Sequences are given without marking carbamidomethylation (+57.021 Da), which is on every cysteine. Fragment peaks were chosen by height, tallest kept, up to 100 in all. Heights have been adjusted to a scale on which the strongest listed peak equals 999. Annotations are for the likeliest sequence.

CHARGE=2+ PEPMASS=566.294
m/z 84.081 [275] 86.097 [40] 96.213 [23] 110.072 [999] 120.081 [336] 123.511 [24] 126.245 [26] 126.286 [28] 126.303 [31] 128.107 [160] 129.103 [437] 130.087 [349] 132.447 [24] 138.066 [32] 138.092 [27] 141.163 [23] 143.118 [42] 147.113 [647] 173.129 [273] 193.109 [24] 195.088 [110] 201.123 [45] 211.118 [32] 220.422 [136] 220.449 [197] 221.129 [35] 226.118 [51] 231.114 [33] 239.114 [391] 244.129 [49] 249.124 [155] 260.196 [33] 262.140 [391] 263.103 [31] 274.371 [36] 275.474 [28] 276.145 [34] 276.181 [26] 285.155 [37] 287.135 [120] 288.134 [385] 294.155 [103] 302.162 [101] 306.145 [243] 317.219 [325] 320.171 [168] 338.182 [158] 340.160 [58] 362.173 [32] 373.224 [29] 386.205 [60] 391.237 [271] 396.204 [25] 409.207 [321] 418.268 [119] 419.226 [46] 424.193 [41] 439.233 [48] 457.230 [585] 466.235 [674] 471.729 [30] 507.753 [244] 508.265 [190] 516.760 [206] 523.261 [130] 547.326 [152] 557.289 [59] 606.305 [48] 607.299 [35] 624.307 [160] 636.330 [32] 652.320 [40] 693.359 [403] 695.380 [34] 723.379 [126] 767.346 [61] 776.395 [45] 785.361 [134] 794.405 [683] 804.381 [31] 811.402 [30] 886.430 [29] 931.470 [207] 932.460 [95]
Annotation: 147.11 is y1, 262.14 is y2, 409.21 is y3, 636.33 is y5, 693.36 is y6, 794.41 is y7, 931.47 is y8, 466.24 is y8++, 516.76 is y9++, 201.12 is b2, 338.18 is b3, 439.23 is b4, 624.31 is b6, 723.38 is b7, 129.10 is y1-H2O, 130.09 is y1-NH3, 244.13 is y2-H2O, 776.40 is y7-H2O, 457.23 is y8-H2O++, 507.75 is y9-H2O++, 320.17 is b3-H2O, 606.31 is b6-H2O, 173.13 is a2, 695.38 is a7, 557.29 is parent-H2O++, 211.12 is int. TH-CO, 239.11 is int. TH, 263.10 is int. FD, 285.16 is int. GQV, 287.14 is int. TGQ, 340.16 is int. THT, 362.17 is int. VFD, 386.21 is int. TGQV, 424.19 is int. HTGQ, 84.08 is imm(K-NH3), 110.07 is imm(H), 120.08 is imm(F)
Call: VTHTGQVFDK - 99%
Mods: none
Calculated mass: 1130.5720 Da
Intensity explained: 69%
Organism: Drosophila melanogaster
Order not shown by the fragments: none

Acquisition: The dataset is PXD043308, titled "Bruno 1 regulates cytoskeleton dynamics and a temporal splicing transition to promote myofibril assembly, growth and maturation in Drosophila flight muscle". The sample material stems from Drosophila melanogaster. The sample: material: flight muscle. Digestion: trypsin. Acquisition: HCD on Q Exactive HF.